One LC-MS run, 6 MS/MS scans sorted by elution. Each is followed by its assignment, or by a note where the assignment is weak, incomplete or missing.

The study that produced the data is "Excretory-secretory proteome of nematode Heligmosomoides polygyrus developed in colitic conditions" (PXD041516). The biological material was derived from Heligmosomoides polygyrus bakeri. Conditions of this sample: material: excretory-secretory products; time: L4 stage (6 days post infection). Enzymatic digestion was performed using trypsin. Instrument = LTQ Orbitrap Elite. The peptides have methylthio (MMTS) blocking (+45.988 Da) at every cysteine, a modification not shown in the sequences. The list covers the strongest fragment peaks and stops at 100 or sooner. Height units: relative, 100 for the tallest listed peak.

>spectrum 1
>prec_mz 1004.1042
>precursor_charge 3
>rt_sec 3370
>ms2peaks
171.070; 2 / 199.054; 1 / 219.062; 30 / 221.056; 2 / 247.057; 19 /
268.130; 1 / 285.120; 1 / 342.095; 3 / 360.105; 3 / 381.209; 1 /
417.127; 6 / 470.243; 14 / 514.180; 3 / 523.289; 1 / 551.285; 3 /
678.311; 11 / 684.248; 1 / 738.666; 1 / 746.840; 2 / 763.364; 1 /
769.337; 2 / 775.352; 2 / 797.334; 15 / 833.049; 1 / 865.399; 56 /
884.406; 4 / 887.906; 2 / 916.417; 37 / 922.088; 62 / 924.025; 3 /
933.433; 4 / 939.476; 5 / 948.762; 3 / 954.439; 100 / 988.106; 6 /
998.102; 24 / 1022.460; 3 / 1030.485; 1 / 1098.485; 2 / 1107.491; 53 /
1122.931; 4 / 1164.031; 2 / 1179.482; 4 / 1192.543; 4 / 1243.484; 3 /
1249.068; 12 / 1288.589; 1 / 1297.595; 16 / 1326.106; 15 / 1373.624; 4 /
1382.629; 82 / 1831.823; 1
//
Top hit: CPP(+15.99)GPP(+15.99)GLP(+15.99)GPDGPQGHP(+15.99)GMDGRP(+15.99)GNP(+15.99)GPR (prob. 0.30)
Peak annotations:
y29³⁺ 954.44
y28²⁺ 1382.63
y28³⁺ 922.09
y22²⁺ 1107.49
y18²⁺ 916.42
a2 219.06
precursor-H2O³⁺ 998.10
b2 247.06
y26²⁺ 1297.60
y27²⁺ 1326.11
b8 797.33
y9²⁺ 470.24
y25²⁺ 1249.07
y13²⁺ 678.31
b4 417.13
y9 939.48
y28-H2O²⁺ 1373.62
b12 1179.48
y27³⁺ 884.41
y24²⁺ 1192.54
int P(+15.99)GPP(+15.99)GL 551.29
b3 360.11
b5 514.18
b3-H2O 342.10
y20²⁺ 1022.46
y22-H2O²⁺ 1098.49
y23²⁺ 1164.03
y15²⁺ 775.35
a8 769.34
y14²⁺ 746.84
y17²⁺ 887.91
int PP(+15.99)G 268.13
y26-H2O²⁺ 1288.59
int P(+15.99)GN 285.12
b7 684.25
y18 1831.82

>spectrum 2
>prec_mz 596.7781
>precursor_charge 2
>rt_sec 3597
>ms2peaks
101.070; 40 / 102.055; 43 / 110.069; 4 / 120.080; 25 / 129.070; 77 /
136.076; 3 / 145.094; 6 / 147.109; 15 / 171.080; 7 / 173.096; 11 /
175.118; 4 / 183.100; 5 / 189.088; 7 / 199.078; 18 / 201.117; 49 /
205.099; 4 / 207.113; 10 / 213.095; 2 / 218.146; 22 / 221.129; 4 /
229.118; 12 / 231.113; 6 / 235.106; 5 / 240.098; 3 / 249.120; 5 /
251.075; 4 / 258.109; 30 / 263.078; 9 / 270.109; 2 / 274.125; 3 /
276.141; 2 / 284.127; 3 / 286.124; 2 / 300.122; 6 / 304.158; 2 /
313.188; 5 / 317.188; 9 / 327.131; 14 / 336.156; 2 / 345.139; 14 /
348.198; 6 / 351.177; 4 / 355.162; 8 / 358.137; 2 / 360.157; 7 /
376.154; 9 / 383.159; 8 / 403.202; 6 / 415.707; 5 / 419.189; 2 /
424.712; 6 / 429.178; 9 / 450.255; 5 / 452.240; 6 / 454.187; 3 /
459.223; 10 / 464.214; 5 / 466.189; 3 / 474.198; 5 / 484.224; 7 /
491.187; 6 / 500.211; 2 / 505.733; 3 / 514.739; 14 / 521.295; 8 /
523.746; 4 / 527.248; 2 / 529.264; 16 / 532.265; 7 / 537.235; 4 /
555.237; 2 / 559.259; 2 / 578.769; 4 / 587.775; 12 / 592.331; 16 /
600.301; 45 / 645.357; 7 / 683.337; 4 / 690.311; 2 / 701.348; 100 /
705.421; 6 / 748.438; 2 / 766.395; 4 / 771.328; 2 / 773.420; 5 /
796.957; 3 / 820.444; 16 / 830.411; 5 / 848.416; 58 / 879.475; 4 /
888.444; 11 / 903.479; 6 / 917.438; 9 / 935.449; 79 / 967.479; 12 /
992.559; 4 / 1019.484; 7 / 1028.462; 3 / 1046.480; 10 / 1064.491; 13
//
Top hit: GAESFTAD(-18.01)DVAK (prob. 0.45); else GAESFTADD(-18.01)VAK (prob. 0.45)
Peak annotations (first sequence):
y7 701.35
y9 935.45
y8 848.42
y6 600.30
imm(E) 102.06
a2 101.07
b3 258.11
imm(F) 120.08
y5 529.26
b4-H2O 327.13
b4 345.14
y10 1064.49
precursor-H2O²⁺ 587.78
y9-H2O²⁺ 459.22
y10-H2O 1046.48
y9-H2O 917.44
int AD(-18.01)DV 383.16
y8²⁺ 424.71
b5-H2O 474.20
y8-H2O 830.41
y8-H2O²⁺ 415.71
y7²⁺ 351.18
y7-H2O 683.34
y10-H2O²⁺ 523.75
b3-H2O 240.10
y11-H2O²⁺ 559.26
int SFT 336.16
int TAD(-18.01) 270.11

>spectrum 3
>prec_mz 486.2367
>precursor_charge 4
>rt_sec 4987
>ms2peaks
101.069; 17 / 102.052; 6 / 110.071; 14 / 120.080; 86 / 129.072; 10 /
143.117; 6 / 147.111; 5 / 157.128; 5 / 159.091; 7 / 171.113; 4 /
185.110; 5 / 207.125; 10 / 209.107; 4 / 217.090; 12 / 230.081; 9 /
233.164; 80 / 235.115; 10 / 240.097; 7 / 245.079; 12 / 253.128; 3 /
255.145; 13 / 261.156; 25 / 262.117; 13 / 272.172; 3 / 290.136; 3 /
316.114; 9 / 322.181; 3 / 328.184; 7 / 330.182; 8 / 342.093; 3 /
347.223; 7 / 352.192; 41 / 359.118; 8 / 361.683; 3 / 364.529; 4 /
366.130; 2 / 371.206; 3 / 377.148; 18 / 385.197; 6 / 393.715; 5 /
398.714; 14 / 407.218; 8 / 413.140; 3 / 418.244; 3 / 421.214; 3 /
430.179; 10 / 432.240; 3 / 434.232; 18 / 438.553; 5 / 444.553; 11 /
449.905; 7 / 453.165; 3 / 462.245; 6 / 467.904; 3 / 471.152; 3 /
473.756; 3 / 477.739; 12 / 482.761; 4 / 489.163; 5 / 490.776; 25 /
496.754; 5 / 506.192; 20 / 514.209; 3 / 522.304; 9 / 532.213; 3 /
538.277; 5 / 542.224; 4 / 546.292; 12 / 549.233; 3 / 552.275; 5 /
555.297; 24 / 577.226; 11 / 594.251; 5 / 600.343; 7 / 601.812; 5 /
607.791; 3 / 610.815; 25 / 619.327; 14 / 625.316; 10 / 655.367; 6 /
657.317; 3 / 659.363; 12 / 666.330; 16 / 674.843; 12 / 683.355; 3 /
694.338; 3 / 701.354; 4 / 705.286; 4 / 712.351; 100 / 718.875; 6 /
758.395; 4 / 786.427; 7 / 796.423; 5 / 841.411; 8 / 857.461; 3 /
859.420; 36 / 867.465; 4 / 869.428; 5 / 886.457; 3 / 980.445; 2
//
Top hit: FNDEAQQQ(+0.98)LAHHGLPHV (prob. 0.90); else FNDEAQQ(+0.98)QLAHHGLPHV (prob. 0.05)
Intensity explained: 36%
Peak annotations (first sequence):
imm(F) 120.08
y11-NH3²⁺ 610.82
y9²⁺ 490.78
y10²⁺ 555.30
b4 506.19
y8²⁺ 434.23
b3 377.15
y7²⁺ 398.71
y11²⁺ 619.33
imm(H) 110.07
y2 255.15
b2 262.12
y12-NH3²⁺ 674.84
y6 659.36
b5 577.23
y5 522.30
int DEA 316.11
int NDE 359.12
y6²⁺ 330.18
y13²⁺ 718.88
b4-NH3 489.16
y7 796.42
y8 867.47
b6 705.29
a5 549.23
y12²⁺ 683.36

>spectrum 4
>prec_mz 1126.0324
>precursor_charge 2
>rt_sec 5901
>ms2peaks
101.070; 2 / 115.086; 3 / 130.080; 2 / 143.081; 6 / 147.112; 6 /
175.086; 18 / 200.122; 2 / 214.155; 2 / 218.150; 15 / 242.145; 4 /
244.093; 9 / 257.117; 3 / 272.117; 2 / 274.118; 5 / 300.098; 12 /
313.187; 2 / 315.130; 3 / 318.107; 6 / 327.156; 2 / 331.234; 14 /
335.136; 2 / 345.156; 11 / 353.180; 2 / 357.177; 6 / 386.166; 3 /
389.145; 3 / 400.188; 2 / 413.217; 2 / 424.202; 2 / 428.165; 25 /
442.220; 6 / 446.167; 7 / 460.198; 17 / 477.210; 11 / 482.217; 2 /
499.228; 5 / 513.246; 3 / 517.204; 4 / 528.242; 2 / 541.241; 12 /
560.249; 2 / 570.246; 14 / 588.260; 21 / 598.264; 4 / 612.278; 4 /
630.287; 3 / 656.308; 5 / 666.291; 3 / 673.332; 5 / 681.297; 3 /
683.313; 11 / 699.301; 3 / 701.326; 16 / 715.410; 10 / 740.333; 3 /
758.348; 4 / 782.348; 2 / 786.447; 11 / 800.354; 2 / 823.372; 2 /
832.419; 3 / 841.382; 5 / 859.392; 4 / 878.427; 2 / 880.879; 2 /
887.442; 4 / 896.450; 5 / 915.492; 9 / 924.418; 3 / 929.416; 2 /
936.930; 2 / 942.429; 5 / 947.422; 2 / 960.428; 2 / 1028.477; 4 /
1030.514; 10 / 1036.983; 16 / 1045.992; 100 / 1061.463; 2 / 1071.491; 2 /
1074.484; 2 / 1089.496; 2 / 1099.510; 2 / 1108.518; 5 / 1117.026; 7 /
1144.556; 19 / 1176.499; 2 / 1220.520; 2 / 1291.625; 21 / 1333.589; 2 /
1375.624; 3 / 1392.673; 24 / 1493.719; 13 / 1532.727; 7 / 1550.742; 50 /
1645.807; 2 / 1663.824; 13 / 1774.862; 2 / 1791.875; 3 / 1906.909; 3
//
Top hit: AAW(+15.99)DQLGTTFNDEAQQQLAK (prob. 0.90)
Intensity explained: 64%
Peak annotations:
y18-H2O²⁺ 1045.99
y14 1550.74
y12 1392.67
y11 1291.63
y10 1144.56
b6 701.33
y2 218.15
y3 331.23
y15 1663.82
y13 1493.72
y7 786.45
b6-H2O 683.31
b3 345.16
y6 715.41
y9 1030.51
int DQ 244.09
y8 915.49
precursor-H2O²⁺ 1117.03
y14-H2O 1532.73
int W(+15.99)DQ 446.17
y1 147.11
int DQL 357.18
int W(+15.99)D 318.11
b2 143.08
b8-H2O 841.38
a6 673.33
b9-H2O 942.43
y16²⁺ 896.45
int AW(+15.99) 274.12
b7 758.35
b8 859.39
int AW(+15.99)DQ 517.20
y16-H2O²⁺ 887.44
b7-H2O 740.33
int AW(+15.99)D 389.15
a2 115.09
y15²⁺ 832.42
y16 1791.88
y17 1906.91
y15-H2O 1645.81
y16-NH3 1774.86
b10-H2O 1089.50
imm(Q) 101.07
int QLA 313.19

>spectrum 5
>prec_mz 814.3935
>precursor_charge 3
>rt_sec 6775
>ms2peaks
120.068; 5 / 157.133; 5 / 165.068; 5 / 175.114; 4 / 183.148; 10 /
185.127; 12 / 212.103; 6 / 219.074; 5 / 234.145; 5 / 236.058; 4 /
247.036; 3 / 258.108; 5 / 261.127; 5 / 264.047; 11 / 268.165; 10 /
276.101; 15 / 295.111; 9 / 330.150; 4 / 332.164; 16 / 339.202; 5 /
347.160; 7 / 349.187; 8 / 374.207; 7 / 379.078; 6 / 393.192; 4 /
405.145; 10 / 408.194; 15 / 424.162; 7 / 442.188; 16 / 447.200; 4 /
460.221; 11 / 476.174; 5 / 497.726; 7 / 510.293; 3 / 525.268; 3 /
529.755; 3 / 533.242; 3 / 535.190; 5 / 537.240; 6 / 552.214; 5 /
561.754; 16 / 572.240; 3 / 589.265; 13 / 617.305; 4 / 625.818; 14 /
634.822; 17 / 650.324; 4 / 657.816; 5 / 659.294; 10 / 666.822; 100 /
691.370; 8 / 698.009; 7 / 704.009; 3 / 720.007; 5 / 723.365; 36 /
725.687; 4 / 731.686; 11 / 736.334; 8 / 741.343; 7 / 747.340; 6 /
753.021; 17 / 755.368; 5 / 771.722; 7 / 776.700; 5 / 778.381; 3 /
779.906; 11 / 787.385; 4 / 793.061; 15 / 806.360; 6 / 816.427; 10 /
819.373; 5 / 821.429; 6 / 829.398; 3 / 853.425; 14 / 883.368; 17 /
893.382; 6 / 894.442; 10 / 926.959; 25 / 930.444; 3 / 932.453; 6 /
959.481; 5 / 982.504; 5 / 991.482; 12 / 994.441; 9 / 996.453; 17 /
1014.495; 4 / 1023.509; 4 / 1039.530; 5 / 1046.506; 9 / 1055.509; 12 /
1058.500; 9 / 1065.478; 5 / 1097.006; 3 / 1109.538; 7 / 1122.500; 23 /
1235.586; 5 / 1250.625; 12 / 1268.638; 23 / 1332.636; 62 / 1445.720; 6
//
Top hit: LAM(+31.99)QEFMILPIGATSFHEAM(+15.99)R (prob. 0.45); else LAMQEFM(+31.99)ILPIGATSFHEAM(+15.99)R (prob. 0.40)
Peak annotations (first sequence):
y12²⁺ 666.82
y12 1332.64
y13²⁺ 723.37
y12-CH4SO 1268.64
y10 1122.50
y19³⁺ 753.02
b7 883.37
y12-CH4SO²⁺ 634.82
b8 996.45
y10²⁺ 561.75
precursor-CH4SO³⁺ 793.06
b2 185.13
y14²⁺ 779.91
y5 659.29
int PIG 268.17
y8 994.44
y10-CH4SO 1058.50
y13-CH4SO²⁺ 691.37
b9 1109.54
y8²⁺ 497.73
y6 806.36
y13 1445.72
y12-H2O²⁺ 657.82
y11 1235.59
y9 1065.48
int PIGA 339.20
a2 157.13
y20³⁺ 776.70
y3 393.19
y7²⁺ 447.20
y5²⁺ 330.15
y8-CH4SO 930.44
y10-CH4SO²⁺ 529.76
y9²⁺ 533.24
y7-CH4SO 829.40

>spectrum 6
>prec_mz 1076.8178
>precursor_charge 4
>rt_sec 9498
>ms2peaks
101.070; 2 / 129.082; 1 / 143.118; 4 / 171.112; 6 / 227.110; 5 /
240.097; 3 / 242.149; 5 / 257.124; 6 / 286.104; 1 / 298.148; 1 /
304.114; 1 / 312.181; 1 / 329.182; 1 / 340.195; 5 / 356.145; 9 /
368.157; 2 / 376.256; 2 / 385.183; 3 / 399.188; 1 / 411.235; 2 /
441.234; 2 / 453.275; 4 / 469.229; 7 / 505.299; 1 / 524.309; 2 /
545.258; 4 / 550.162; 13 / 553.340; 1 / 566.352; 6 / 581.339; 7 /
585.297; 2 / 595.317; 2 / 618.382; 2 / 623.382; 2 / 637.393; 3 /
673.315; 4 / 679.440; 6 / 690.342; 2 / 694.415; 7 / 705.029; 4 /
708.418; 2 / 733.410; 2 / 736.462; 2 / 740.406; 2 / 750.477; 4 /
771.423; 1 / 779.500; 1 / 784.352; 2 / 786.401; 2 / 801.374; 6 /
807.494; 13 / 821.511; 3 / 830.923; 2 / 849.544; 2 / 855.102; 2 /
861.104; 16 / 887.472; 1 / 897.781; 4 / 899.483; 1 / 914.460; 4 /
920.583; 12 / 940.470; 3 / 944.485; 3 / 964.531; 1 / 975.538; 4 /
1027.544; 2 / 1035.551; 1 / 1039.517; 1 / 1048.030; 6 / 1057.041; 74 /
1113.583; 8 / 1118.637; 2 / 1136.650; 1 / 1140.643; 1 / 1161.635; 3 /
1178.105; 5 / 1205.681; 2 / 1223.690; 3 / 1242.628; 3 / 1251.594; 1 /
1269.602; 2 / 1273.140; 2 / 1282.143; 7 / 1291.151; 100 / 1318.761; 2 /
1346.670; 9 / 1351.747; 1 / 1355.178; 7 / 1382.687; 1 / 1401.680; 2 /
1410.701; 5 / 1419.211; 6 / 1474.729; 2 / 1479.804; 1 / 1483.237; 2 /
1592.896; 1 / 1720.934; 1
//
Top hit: AVAPEILLISESLQQQPEEIPQNLNEQQSVLEDLETKK as its M+3 isotope (prob. 0.99)
Intensity explained: 75%
Peak annotations:
y22²⁺ 1291.15
y18²⁺ 1057.04
y22³⁺ 861.10
b8 807.49
b9 920.58
y23-NH3²⁺ 1346.67
int PEE 356.15
y19²⁺ 1113.58
y23²⁺ 1355.18
b7 694.42
y22-H2O²⁺ 1282.14
int PEEI 469.23
b2 171.11
int QQ 257.12
y18-H2O²⁺ 1048.03
y24²⁺ 1419.21
int PEILLI 679.44
int PEILL 566.35
y24-NH3²⁺ 1410.70
y20²⁺ 1178.11
b3 242.15
y18³⁺ 705.03
a2 143.12
y8 975.54
int QQQ 385.18
b12 1223.69
y16²⁺ 944.49
y10 1161.64
y21²⁺ 1242.63
y14²⁺ 830.92
y5 618.38
y6 733.41
b13-H2O 1318.76
y25²⁺ 1483.24
b12-H2O 1205.68
y3 376.26
b11-H2O 1118.64
imm(Q) 101.07
y25-NH3²⁺ 1474.73
y15²⁺ 887.47
int SES 304.11
int SES-H2O 286.10
int SLQ 329.18
y4 505.30
b15 1592.90
b16 1720.93
b11 1136.65
a8 779.50